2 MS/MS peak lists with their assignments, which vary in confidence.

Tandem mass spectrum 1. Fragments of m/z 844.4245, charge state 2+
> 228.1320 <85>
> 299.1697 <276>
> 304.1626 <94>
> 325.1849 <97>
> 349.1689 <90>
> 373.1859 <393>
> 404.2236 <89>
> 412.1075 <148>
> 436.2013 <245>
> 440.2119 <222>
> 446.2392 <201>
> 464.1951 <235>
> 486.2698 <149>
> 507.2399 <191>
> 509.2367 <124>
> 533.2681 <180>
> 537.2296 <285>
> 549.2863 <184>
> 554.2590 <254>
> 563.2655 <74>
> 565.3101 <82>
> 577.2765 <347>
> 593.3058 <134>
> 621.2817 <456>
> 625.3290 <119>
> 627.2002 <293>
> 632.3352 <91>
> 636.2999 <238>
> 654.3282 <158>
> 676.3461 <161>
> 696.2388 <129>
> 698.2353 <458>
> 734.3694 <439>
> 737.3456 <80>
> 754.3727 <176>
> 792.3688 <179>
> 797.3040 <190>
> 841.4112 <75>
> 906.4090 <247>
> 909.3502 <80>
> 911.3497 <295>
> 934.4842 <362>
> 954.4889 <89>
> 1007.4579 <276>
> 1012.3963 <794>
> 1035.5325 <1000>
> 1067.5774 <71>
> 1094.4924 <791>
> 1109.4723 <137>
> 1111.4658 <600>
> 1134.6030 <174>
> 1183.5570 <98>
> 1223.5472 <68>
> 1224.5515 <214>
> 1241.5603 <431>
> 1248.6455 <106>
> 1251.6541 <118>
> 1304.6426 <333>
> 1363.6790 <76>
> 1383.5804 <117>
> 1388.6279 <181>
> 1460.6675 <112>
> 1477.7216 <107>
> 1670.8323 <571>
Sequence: PLNDNVTSLLNASSDK (very high)
Mass error: -4.7 ppm | Protein match: Myosin-11 (MYH11, P35749) | Neutral mass: 1686.834 Da
Marked peaks:
> 228.1320 <85> [?]
> 299.1697 <276> [LNA internal]
> 304.1626 <94> [?]
> 325.1849 <97> [b3]
> 349.1689 <90> [y3]
> 373.1859 <393> [?]
> 404.2236 <89> [?]
> 412.1075 <148> [?]
> 436.2013 <245> [y4]
> 440.2119 <222> [b4]
> 446.2392 <201> [?]
> 464.1951 <235> [?]
> 486.2698 <149> [?]
> 507.2399 <191> [y5]
> 509.2367 <124> [?]
> 533.2681 <180> [?]
> 537.2296 <285> [b5-NH3]
> 549.2863 <184> [?]
> 554.2590 <254> [b5]
> 563.2655 <74> [?]
> 565.3101 <82> [?]
> 577.2765 <347> [?]
> 593.3058 <134> [?]
> 621.2817 <456> [y6]
> 625.3290 <119> [?]
> 627.2002 <293> [?]
> 632.3352 <91> [?]
> 636.2999 <238> [b6-NH3]
> 654.3282 <158> [?]
> 676.3461 <161> [?]
> 696.2388 <129> [?]
> 698.2353 <458> [?]
> 734.3694 <439> [y7]
> 737.3456 <80> [b7-NH3]
> 754.3727 <176> [b7]
> 792.3688 <179> [?]
> 797.3040 <190> [?]
> 841.4112 <75> [b8]
> 906.4090 <247> [?]
> 909.3502 <80> [?]
> 911.3497 <295> [?]
> 934.4842 <362> [y9]
> 954.4889 <89> [b9]
> 1007.4579 <276> [?]
> 1012.3963 <794> [?]
> 1035.5325 <1000> [y10]
> 1067.5774 <71> [b10]
> 1094.4924 <791> [?]
> 1109.4723 <137> [?]
> 1111.4658 <600> [?]
> 1134.6030 <174> [y11]
> 1183.5570 <98> [?]
> 1223.5472 <68> [?]
> 1224.5515 <214> [?]
> 1241.5603 <431> [?]
> 1248.6455 <106> [y12]
> 1251.6541 <118> [?]
> 1304.6426 <333> [?]
> 1363.6790 <76> [y13]
> 1383.5804 <117> [?]
> 1388.6279 <181> [?]
> 1460.6675 <112> [y14-NH3]
> 1477.7216 <107> [y14]
> 1670.8323 <571> [?]

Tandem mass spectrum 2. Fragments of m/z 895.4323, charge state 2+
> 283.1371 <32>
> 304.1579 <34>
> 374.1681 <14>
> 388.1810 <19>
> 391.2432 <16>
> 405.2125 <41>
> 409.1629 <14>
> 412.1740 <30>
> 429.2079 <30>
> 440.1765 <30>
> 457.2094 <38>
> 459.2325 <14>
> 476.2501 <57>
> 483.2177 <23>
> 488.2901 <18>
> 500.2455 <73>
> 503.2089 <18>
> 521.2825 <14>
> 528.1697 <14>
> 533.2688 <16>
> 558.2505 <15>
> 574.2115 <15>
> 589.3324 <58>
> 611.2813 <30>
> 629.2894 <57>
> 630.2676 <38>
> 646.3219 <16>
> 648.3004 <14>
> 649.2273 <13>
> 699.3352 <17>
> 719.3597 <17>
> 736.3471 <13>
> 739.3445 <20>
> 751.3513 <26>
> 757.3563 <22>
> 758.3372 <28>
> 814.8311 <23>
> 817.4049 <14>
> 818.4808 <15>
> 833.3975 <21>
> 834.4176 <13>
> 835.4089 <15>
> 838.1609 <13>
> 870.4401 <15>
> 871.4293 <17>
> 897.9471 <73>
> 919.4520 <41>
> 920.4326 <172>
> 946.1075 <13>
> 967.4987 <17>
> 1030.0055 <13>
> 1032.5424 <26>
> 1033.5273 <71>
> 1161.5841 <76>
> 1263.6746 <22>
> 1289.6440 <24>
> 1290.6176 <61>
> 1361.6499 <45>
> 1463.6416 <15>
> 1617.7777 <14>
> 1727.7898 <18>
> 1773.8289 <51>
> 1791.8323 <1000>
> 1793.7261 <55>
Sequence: ATQQAEQLSN(+0.98)ELATER (moderate)
Neutral mass: 1788.850 Da
Marked peaks:
> 283.1371 <32> [b3-H2O]
> 304.1579 <34> [y2]
> 374.1681 <14> [?]
> 388.1810 <19> [y3-NH3]
> 391.2432 <16> [?]
> 405.2125 <41> [y3]
> 409.1629 <14> [?]
> 412.1740 <30> [?]
> 429.2079 <30> [b4]
> 440.1765 <30> [?]
> 457.2094 <38> [?]
> 459.2325 <14> [?]
> 476.2501 <57> [y4]
> 483.2177 <23> [b5-NH3]
> 488.2901 <18> [?]
> 500.2455 <73> [b5]
> 503.2089 <18> [?]
> 521.2825 <14> [?]
> 528.1697 <14> [?]
> 533.2688 <16> [?]
> 558.2505 <15> [?]
> 574.2115 <15> [?]
> 589.3324 <58> [y5]
> 611.2813 <30> [b6-H2O]
> 629.2894 <57> [b6]
> 630.2676 <38> [?]
> 646.3219 <16> [?]
> 648.3004 <14> [?]
> 649.2273 <13> [?]
> 699.3352 <17> [?]
> 719.3597 <17> [?]
> 736.3471 <13> [y13-H2O^2]
> 739.3445 <20> [b7-H2O]
> 751.3513 <26> [?]
> 757.3563 <22> [b7]
> 758.3372 <28> [?]
> 814.8311 <23> [?]
> 817.4049 <14> [?]
> 818.4808 <15> [?]
> 833.3975 <21> [y7]
> 834.4176 <13> [?]
> 835.4089 <15> [?]
> 838.1609 <13> [?]
> 870.4401 <15> [b8]
> 871.4293 <17> [?]
> 897.9471 <73> [?]
> 919.4520 <41> [?]
> 920.4326 <172> [y8]
> 946.1075 <13> [?]
> 967.4987 <17> [?]
> 1030.0055 <13> [?]
> 1032.5424 <26> [?]
> 1033.5273 <71> [y9]
> 1161.5841 <76> [y10]
> 1263.6746 <22> [?]
> 1289.6440 <24> [?]
> 1290.6176 <61> [y11]
> 1361.6499 <45> [y12]
> 1463.6416 <15> [?]
> 1617.7777 <14> [y14]
> 1727.7898 <18> [?]
> 1773.8289 <51> [?]
> 1791.8323 <1000> [?]
> 1793.7261 <55> [?]

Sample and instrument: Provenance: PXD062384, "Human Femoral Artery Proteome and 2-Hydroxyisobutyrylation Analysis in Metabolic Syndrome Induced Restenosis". The sample originates from Homo sapiens. The peptides result from digestion with trypsin. The instrument was timsTOF Pro. The peak lists were processed by MaxQuant, which moves fragments of known charge to their 1+ m/z.